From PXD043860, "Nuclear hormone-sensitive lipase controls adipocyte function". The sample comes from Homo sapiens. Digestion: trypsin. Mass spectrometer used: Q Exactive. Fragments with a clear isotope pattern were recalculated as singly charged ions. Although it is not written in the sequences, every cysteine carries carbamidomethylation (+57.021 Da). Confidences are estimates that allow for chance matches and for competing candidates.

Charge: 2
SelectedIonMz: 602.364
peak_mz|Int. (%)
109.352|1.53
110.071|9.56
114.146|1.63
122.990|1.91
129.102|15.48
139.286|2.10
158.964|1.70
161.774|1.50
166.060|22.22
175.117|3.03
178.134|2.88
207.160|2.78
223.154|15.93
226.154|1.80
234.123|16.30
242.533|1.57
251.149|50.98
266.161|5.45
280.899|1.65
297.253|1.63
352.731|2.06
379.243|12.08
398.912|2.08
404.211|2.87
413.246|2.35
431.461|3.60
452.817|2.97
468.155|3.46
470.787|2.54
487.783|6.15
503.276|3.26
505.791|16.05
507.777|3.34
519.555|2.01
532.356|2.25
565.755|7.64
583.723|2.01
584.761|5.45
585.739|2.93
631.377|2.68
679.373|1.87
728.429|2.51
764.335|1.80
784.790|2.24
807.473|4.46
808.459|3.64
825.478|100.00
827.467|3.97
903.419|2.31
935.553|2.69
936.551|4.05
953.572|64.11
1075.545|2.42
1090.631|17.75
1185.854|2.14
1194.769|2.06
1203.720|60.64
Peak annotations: 404.211 y3 +QEK, 503.276 y4 +V, 631.377 y5 +K, 728.429 y6 +P, 825.478 y7 +P, 413.246 y7(2+), 953.572 y8 +K, 1090.631 y9 +H, 251.149 b2 +LH, 379.243 b3 +K, 129.102 y1-H2O, 807.473 y7-H2O, 808.459 y7-NH3, 935.553 y8-H2O, 936.551 y8-NH3, 223.154 a2, 1203.720 precursor, 226.154 internal KP, 266.161 internal HK, 679.373 internal PPKVQE, 110.071 H immonium
Top candidate: LHKPPKVQEK (secure, 99%)
Matched intensity: 73% | Protein: Alpha-actinin-1 (ACTN1, P12814) | Residues: 322-331 | Species: Homo sapiens | Measured neutral mass: 1202.713 Da | Order not shown by the fragments: Q8-K10